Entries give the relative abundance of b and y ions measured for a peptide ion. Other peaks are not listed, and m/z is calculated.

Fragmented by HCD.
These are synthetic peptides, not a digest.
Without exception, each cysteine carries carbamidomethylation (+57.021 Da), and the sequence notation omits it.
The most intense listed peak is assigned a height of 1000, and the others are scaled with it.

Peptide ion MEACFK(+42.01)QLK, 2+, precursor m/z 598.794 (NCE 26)
147.11 90 y(1)
260.20 60 y(2)
261.09 590 b(2)
332.13 170 b(3)
388.26 90 y(3)
433.23 90 y(6)^2
468.75 140 y(7)^2
492.16 40 b(4)
533.27 30 y(8)^2
558.36 160 y(4)
639.23 10 b(5)
705.43 290 y(5)
809.33 20 b(6)
865.46 350 y(6)
936.50 1000 y(7)
1050.47 20 b(8)
1065.54 210 y(8)

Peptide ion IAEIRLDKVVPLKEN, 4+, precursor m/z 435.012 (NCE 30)
133.06 50 y(1)
185.13 110 b(2)
262.10 20 y(2)
300.67 430 y(5)^2
314.17 20 b(3)
350.21 40 y(6)^2
379.90 10 b(10)^3
390.20 240 y(3)
463.79 220 y(8)^2
470.28 50 b(8)^2
475.29 30 y(12)^3
503.28 110 y(4)
518.31 20 y(13)^3
519.82 70 b(9)^2
541.99 200 y(14)^3
569.35 20 b(10)^2
600.34 1000 y(5)
617.88 40 b(11)^2
699.40 210 y(6)
712.44 40 y(12)^2
798.47 20 y(7)
811.47 20 b(7)
939.56 30 b(8)

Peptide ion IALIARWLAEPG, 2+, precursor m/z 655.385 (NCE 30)
173.09 1000 y(2)
185.13 140 b(2)
298.21 100 b(3)
302.13 30 y(3)
469.30 10 b(8)^2
638.43 30 b(6)
824.51 40 b(7)
828.44 20 y(7)
899.47 90 y(8)
937.60 90 b(8)
1008.64 160 b(9)
1012.56 80 y(9)
1125.64 60 y(10)
1137.68 680 b(10)
1196.68 20 y(11)

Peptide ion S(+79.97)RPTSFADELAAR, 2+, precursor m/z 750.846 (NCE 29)
175.12 160 y(1)
324.11 390 b(2)
430.28 180 y(4)
559.32 460 y(5)
589.30 110 y(11)^2
667.35 550 y(12)^2
745.38 50 y(7)
942.37 90 b(8)
979.48 60 y(9)
1080.53 40 y(10)
1177.58 1000 y(11)

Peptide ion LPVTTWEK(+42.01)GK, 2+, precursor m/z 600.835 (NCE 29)
147.11 60 y(1)
204.13 70 y(2)
211.14 310 b(2)
310.21 90 b(3)
345.18 20 y(5)^2
374.24 100 y(3)
411.26 20 b(4)
503.28 100 y(4)
544.29 1000 y(9)^2
689.36 190 y(5)
790.41 270 y(6)
891.46 820 y(7)
990.53 430 y(8)
1054.56 20 b(9)
1087.58 190 y(9)

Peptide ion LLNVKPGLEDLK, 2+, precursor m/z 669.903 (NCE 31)
147.11 190 y(1)
227.18 250 b(2)
260.20 350 y(2)
341.22 620 b(3)
375.22 60 y(3)
440.29 170 b(4)
450.26 30 y(8)^2
499.80 10 y(9)^2
504.27 30 y(4)
540.31 20 b(10)^2
556.82 210 y(10)^2
568.38 20 b(5)
617.35 20 y(5)
665.43 10 b(6)
674.37 60 y(6)
771.42 1000 y(7)
899.52 360 y(8)
998.59 120 y(9)
1079.61 180 b(10)
1112.63 210 y(10)
1192.69 40 b(11)

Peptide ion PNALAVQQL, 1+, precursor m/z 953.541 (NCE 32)
132.10 20 y(1)
212.10 320 b(2)
260.16 100 y(2)
283.14 1000 b(3)
388.22 90 y(3)
396.22 570 b(4)
467.26 940 b(5)
487.29 30 y(4)
558.32 30 y(5)
566.33 450 b(6)
694.39 160 b(7)
822.45 80 b(8)

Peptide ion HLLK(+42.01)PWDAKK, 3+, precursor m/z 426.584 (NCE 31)
147.11 190 y(1)
173.63 10 y(3)^2
251.15 1000 b(2)
267.67 120 b(4)^2
275.21 160 y(2)
364.23 290 b(3)
372.71 200 y(6)^2
409.24 80 b(6)^2
457.76 30 y(7)^2
461.27 580 y(4)
534.34 740 b(4)
631.39 40 b(5)
647.35 350 y(5)
744.40 640 y(6)
914.51 10 y(7)
1003.54 10 b(8)

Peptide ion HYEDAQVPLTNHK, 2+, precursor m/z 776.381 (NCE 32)
147.11 40 y(1)
284.17 200 y(2)
301.13 910 b(2)
398.21 80 y(3)
430.17 60 b(3)
499.26 170 y(4)
545.20 200 b(4)
616.24 200 b(5)
709.40 1000 y(6)
744.29 310 b(6)
808.47 160 y(7)
843.36 730 b(7)
1007.56 150 y(9)
1053.50 70 b(9)
1122.59 190 y(10)
1251.63 400 y(11)
1268.59 60 b(11)
1414.70 150 y(12)

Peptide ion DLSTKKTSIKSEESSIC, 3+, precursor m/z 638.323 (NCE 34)
179.05 1000 y(1)
229.12 90 b(2)
292.13 80 y(2)
316.15 30 b(3)
551.83 20 b(10)^2
595.34 10 b(11)^2
659.86 20 b(12)^2
673.39 20 b(6)
724.39 30 b(13)^2
767.90 20 b(14)^2
774.44 20 b(7)
811.42 80 b(15)^2
861.47 10 b(8)
867.96 20 b(16)^2
974.55 30 b(9)
1102.65 10 b(10)

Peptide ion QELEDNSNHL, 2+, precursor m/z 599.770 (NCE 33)
258.11 380 b(2)
269.16 800 y(2)
350.16 20 y(6)^2
371.19 130 b(3)
383.20 210 y(3)
470.24 260 y(4)
500.24 30 b(4)
534.22 150 b(9)^2
584.28 410 y(5)
699.31 1000 y(6)
828.35 910 y(7)
941.43 670 y(8)
1070.47 100 y(9)

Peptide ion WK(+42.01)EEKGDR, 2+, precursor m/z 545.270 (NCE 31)
175.12 250 y(1)
290.15 20 y(2)
347.17 230 y(3)
357.19 290 b(2)
452.23 420 y(7)^2
475.26 160 y(4)
486.23 90 b(3)
604.30 220 y(5)
615.28 40 b(4)
733.35 1000 y(6)
903.45 360 y(7)
915.42 160 b(7)